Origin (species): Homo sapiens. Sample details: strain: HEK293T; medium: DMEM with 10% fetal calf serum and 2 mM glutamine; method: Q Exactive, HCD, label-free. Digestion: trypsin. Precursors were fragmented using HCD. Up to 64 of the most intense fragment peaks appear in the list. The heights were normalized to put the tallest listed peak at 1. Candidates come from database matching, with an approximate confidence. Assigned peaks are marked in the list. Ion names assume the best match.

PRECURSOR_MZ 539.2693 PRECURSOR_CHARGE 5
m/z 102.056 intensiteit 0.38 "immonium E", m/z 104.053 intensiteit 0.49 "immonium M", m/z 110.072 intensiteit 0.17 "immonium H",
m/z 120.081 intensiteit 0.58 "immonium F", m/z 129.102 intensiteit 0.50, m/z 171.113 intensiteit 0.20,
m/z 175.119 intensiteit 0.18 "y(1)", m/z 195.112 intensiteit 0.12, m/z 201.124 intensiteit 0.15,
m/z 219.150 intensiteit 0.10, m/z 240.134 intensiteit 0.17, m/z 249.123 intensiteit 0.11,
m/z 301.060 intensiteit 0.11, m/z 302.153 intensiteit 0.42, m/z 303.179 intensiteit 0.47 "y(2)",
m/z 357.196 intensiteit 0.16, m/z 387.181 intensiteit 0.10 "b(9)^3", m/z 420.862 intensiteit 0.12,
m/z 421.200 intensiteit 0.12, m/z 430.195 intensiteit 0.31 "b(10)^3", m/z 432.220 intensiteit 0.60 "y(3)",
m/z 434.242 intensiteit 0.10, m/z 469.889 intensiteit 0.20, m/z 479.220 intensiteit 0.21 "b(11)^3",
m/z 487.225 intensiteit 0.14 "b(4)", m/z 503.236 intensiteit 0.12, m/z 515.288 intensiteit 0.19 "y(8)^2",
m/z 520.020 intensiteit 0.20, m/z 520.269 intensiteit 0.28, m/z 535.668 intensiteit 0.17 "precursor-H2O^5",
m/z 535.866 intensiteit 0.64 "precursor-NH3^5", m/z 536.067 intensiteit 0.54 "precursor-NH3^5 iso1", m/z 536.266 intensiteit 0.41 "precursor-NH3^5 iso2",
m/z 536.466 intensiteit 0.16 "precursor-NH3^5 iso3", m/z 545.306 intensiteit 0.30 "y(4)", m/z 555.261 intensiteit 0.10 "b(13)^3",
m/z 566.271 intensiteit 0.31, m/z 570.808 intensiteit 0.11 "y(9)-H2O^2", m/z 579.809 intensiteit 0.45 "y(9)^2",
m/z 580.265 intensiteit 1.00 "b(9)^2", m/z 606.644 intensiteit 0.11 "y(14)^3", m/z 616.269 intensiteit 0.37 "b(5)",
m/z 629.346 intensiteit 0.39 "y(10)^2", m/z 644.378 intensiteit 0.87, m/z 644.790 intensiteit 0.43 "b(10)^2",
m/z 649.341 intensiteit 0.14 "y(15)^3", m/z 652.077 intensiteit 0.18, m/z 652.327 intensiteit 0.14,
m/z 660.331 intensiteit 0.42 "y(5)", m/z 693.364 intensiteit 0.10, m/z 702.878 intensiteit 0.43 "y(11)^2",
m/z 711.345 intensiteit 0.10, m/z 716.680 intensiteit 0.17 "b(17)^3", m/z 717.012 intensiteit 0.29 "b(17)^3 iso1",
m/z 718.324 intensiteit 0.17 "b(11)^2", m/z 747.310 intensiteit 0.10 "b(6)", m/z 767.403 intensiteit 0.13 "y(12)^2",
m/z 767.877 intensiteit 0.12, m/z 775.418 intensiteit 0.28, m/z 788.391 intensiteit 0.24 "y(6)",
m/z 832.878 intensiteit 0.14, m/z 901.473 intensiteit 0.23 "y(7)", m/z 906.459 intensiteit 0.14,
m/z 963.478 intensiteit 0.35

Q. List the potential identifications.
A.
1. SNREEMKFHEFVEKLQDIQ(deam)QR, probability 85%
2. SNREEMKFHEFVEKLQDIQQ(deam)R, probability 15%
The fragments leave the site open.
Probable co-eluting peptide: LGMMPLWTK/2 at m/z 538.79, with b(2) 171.113, b(3) 302.153, y(3) 434.242, y(5) 644.378, y(6) 775.418, y(7) 906.459, y(8) 963.478